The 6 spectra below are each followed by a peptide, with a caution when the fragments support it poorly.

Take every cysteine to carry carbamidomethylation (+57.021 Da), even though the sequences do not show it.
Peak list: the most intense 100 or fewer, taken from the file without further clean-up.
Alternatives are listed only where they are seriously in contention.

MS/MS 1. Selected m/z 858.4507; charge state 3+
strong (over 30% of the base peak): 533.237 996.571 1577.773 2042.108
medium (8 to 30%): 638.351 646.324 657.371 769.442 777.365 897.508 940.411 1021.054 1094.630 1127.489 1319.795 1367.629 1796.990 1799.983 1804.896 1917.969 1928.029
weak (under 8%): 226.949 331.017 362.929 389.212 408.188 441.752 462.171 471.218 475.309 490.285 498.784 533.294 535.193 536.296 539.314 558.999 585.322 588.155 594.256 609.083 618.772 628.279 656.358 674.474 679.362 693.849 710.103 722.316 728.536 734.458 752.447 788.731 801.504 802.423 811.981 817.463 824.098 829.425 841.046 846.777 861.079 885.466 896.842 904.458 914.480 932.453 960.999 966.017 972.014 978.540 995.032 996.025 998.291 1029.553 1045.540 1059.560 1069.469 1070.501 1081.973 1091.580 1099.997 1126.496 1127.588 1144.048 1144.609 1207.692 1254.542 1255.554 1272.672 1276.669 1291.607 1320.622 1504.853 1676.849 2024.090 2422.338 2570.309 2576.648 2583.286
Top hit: ELQK[hydroxyisobutyryl]AIGAVPLIQGEYMIPCEK
Match probability: 45%
Alternatives: none in contention
Observed mass: 2572.330 Da
Peak assignments: y(4) at 533.24, y(5) +I at 646.32, y(6) +M at 777.37, y(7) +Y at 940.41, y(8) +E at 1069.47, y(9) +G at 1126.50, y(10) +Q at 1254.54, y(11) +I at 1367.63, y(13) +PL at 1577.77, y(14) +V at 1676.85, y(16) +GA at 1804.90, y(17) +I at 1917.97, y(18)^2 +A at 995.03, b(4) at 585.32, b(5) +A at 656.36, b(6) +I at 769.44, b(8) +GA at 897.51, b(9) +V at 996.57, b(9)^2 at 498.78, b(12) +PLI at 1319.80, b(14) +QG at 1504.85, b(15)^2 +E at 817.46, b(16) +Y at 1796.99, b(17) +M at 1928.03, b(18)^2 +I at 1021.05, y(10)-18^2 at 618.77, b(5)-18 at 638.35, b(9)-17^2 at 490.29, b(18)-17 at 2024.09, y(10)+i at 1255.55

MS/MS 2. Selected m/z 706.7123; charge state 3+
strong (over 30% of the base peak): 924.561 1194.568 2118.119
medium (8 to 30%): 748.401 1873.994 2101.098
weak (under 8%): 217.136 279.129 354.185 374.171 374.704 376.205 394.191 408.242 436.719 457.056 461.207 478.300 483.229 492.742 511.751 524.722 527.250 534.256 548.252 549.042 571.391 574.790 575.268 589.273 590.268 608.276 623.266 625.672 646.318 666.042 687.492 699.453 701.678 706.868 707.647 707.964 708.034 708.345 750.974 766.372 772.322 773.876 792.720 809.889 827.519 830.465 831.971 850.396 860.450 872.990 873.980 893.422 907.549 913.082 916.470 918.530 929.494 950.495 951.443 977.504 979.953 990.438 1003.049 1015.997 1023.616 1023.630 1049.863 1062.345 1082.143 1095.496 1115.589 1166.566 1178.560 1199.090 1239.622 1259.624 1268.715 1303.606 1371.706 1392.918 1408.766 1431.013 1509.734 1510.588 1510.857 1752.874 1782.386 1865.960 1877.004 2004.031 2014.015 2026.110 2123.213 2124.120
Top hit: IMESFK[GG]NMVPQQALVIR
Match probability: 55%
Alternatives: none in contention
Observed mass: 2117.115 Da
Peak assignments: y(5) at 571.39, y(6) +Q at 699.45, y(7) +Q at 827.52, y(8) +P at 924.56, y(9) +V at 1023.63, y(11) +NM at 1268.72, y(12) +K[GG] at 1510.86, y(14)^2 +SF at 872.99, y(15) +E at 1873.99, b(3) +IME at 374.17, b(4) +S at 461.21, b(5) +F at 608.28, b(8) +K[GG]NM at 1095.50, b(8)^2 at 548.25, b(9) +V at 1194.57, b(10)^2 +P at 646.32, b(13)^2 +QQA at 809.89, y(8)-17 at 907.55, b(5)-18 at 590.27, b(9)-17^2 at 589.27, a(2) at 217.14, a(9) at 1166.57, p at 2118.12

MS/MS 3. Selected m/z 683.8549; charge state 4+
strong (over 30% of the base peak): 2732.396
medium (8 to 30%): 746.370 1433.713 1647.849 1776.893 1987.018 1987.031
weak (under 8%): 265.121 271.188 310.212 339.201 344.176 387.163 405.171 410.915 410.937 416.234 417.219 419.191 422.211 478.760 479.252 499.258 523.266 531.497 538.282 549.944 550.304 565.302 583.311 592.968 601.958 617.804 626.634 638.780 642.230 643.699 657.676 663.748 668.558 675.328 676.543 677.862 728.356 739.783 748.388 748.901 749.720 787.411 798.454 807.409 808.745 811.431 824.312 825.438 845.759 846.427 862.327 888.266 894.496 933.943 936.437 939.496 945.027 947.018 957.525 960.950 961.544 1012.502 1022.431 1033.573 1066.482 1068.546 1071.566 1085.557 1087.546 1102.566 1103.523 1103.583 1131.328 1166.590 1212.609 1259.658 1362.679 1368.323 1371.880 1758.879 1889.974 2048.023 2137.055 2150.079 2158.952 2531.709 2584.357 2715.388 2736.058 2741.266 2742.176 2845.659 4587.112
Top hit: PVIGSEYPLEK[hydroxyisobutyryl]AAQAHEDIIHGSGK
Match probability: 40%
Alternatives: none in contention
Observed mass: 2731.390 Da
Peak assignments: y(13) at 1362.68, y(14) +A at 1433.71, y(15) +K[hydroxyisobutyryl] at 1647.85, y(16) +E at 1776.89, y(16)^3 at 592.97, y(17) +L at 1889.97, y(18) +P at 1987.02, y(19) +Y at 2150.08, b(3) +PVI at 310.21, b(6) +GSE at 583.31, b(7) +Y at 746.37, b(10) +PLE at 1085.56, y(16)-18 at 1758.88, b(6)-18 at 565.30, b(7)-18 at 728.36, b(22)-18^2 at 1212.61, p at 2732.40

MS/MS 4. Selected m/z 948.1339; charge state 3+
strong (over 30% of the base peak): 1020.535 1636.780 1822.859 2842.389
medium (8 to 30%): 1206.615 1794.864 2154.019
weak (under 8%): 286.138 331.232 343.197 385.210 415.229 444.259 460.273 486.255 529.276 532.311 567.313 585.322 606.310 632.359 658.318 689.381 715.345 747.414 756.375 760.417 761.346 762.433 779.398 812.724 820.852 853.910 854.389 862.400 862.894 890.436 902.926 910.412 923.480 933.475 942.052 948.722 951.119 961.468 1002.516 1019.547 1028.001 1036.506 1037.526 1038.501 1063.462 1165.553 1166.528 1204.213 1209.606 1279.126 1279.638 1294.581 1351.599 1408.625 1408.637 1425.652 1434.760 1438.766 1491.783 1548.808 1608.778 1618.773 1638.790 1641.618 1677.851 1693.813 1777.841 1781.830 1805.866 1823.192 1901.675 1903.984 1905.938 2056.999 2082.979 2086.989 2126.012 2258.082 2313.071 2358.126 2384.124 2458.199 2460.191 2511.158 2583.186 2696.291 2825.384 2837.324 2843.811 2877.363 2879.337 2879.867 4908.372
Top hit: GVEVTVGHEQEEGGK[Succinyl]WPYAGTAEAIK
Match probability: 40%
Alternatives: none in contention
Observed mass: 2841.380 Da
Peak assignments: y(3) +AIK at 331.23, y(4) +E at 460.27, y(6) +TA at 632.36, y(7) +G at 689.38, y(8) +A at 760.42, y(9) +Y at 923.48, y(10) +P at 1020.54, y(11) +W at 1206.62, y(20) at 2258.08, y(22) +TV at 2458.20, y(23)^2 +V at 1279.13, b(3) +GVE at 286.14, b(4) +V at 385.21, b(5) +T at 486.26, b(6) +V at 585.32, b(8) +GH at 779.40, b(10) +EQ at 1036.51, b(11) +E at 1165.55, b(12) +E at 1294.58, b(13) +G at 1351.60, b(14) +G at 1408.64, b(16) +K[Succinyl]W at 1822.86, b(18) +PY at 2082.98, b(19) +A at 2154.02, b(24) at 2583.19, b(25) +I at 2696.29, y(10)-18 at 1002.52, b(6)-18 at 567.31, b(9)-18 at 890.44, b(16)-18^2 at 902.93, y(23)^2+i at 1279.64

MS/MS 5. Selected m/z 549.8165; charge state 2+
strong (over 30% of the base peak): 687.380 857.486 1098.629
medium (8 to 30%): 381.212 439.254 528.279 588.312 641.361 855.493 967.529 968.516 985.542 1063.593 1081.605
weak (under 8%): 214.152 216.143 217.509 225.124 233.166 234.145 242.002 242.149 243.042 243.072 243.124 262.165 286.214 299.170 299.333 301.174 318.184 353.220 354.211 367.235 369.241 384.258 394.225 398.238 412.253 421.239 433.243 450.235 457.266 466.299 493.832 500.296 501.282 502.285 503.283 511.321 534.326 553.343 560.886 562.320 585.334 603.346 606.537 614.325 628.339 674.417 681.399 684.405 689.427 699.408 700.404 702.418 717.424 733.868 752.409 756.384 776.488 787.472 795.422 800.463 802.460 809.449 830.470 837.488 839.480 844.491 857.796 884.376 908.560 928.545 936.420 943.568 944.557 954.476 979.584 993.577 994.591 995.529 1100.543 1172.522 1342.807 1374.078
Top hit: LQGLVSFVVH
Match probability: 99%
Alternatives: none in contention
Modifications: none
Source protein: Glycine N-acyltransferase (Glyat, Q91XE0)
Organism: Mus musculus
Observed mass: 1097.618 Da
Residues whose order the peaks leave open: V9-H10
Peak assignments: y(3) +VVH at 354.21, y(4) +F at 501.28, y(5) +S at 588.31, y(6) +V at 687.38, y(7) +L at 800.46, y(8) +G at 857.49, y(9) +Q at 985.54, b(2) +LQ at 242.15, b(3) +G at 299.17, b(4) +L at 412.25, b(5) +V at 511.32, b(8) +SFV at 844.49, y(8)-18 at 839.48, y(9)-18 at 967.53, y(9)-17 at 968.52, b(2)-17 at 225.12, a(2) at 214.15, a(4) at 384.26, p at 1098.63, internal-QGLV at 398.24, internal-VSFV at 433.24

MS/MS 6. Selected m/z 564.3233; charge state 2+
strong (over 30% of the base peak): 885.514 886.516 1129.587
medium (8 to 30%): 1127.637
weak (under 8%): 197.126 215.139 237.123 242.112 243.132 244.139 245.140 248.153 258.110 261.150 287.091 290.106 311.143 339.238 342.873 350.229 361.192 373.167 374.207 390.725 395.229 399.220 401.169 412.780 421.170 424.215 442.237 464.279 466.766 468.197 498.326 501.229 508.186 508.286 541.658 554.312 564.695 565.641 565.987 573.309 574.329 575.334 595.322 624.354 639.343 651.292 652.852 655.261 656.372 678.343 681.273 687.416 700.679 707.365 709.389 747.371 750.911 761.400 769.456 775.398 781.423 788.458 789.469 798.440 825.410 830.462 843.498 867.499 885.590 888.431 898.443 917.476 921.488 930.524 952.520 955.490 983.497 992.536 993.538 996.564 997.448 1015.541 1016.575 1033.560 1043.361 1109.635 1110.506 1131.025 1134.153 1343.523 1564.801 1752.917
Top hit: LEPTLK[hydroxyisobutyryl]NAR
Match probability: 90%
Alternatives: none in contention
Modifications: hydroxyisobutyrylation on K6
Source protein: D-amino-acid oxidase (Dao, P18894)
Organism: Mus musculus
Observed mass: 1126.632 Da
Residues whose order the peaks leave open: L1-E2, K6-R9
Peak assignments: y(4) at 574.33, y(5) +L at 687.42, y(6) +T at 788.46, y(7) +P at 885.51, b(2) +LE at 243.13, b(5) +PTL at 554.31, y(7)-18 at 867.50, y(8)-18 at 996.56, a(2) at 215.14, p at 1127.64, y(7)+i at 886.52

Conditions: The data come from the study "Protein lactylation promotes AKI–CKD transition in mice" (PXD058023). The sample was taken from Mus musculus. The digesting enzyme was trypsin. Analysis was carried out on timsTOF Pro. Multiply charged fragments may be listed at their singly charged m/z, since the data were charge-deconvoluted.